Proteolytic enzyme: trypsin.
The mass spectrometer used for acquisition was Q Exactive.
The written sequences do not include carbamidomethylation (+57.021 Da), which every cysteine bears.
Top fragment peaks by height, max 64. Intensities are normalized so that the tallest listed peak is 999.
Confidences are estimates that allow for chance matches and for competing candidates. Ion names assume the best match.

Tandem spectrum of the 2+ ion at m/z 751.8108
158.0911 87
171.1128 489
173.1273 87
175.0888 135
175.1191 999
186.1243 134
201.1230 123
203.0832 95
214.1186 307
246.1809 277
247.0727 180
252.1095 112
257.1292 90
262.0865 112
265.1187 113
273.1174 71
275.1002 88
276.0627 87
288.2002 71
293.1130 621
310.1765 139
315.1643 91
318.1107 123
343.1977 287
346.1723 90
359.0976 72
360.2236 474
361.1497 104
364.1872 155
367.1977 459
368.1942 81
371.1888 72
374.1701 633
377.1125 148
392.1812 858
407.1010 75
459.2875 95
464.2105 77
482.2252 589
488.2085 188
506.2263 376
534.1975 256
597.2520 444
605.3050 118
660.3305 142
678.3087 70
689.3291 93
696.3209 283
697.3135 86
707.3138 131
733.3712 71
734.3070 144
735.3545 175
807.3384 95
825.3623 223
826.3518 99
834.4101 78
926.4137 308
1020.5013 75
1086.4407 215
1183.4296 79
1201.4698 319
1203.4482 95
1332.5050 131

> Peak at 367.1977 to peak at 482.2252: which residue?
It works out to 115.0275, which fits asparagine (N) with deamidation (residue mass 115.0269).

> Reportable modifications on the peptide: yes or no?
Yes. To be listed: deamidation on N10.

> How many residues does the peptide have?
Residue count: 13.

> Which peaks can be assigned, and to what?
[(310.18, "y2"), (367.20, "y3"), (482.23, "y4"), (597.25, "y5"), (696.32, "y6"), (825.36, "y7"), (926.41, "y8"), (1086.44, "y9"), (1201.47, "y10"), (1332.51, "y11"), (171.11, "b2"), (678.31, "y6-18"), (318.11, "internal AMD"), (377.11, "internal DCT")]

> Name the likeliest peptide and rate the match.
VAMDCTEVDN[+0.9840]GYK (very high)

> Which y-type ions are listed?
y2, y3, y4, y5, y6, y7, y8, y9, y10 and y11.